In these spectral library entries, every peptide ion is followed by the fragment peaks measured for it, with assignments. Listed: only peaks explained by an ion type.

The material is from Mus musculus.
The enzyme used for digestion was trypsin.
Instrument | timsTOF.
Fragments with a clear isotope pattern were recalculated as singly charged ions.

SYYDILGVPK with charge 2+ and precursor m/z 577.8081
84.0816 ... 6 imm(K-NH3),
86.0972 ... 75 imm(L/I),
129.1026 ... 13 y1-H2O,
136.0761 ... 54 imm(Y),
147.1131 ... 11 y1,
223.1083 ... 100 a2,
244.1662 ... 46 y2,
251.1033 ... 13 b2,
513.3420 ... 5 y5,
741.4503 ... 10 y7,
904.5137 ... 14 y8
Reliability: 99%